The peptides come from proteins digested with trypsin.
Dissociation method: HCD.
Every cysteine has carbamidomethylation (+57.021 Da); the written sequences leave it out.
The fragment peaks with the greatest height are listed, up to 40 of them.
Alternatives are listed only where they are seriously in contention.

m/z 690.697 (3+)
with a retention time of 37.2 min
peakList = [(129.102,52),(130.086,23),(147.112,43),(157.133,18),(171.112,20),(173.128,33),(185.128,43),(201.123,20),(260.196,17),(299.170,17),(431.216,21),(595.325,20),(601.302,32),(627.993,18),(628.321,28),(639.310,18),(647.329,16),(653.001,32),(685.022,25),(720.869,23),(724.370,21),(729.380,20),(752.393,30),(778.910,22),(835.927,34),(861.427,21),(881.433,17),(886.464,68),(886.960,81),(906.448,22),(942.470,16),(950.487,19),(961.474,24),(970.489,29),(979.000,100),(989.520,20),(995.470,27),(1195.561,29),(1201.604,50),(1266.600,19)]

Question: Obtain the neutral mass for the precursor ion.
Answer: It comes to 2069.069 Da, via (m/z − 1.00728) × 3.

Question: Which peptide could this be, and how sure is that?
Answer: IGQTNVQKPDKHEGFMLK [high]

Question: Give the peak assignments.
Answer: 129.102 [y1-H2O] | 130.086 [y1-NH3] | 147.112 [y1] | 171.112 [b2] | 260.196 [y2] | 299.170 [b3] | 431.216 [y7^2] | 595.325 [y5] | 601.302 [y10^2] | 653.001 [y17^3] | 685.022 [prec-NH3^3] | 720.869 [y12-NH3^2] | 724.370 [y6] | 729.380 [y12^2] | 778.910 [y13^2] | 835.927 [y14^2] | 861.427 [y7] | 886.464 [y15^2] | 886.960 [y15^2 isotope] | 950.487 [y16^2] | 970.489 [y17-NH3^2] | 979.000 [y17^2] | 989.520 [y8] | 1201.604 [y10]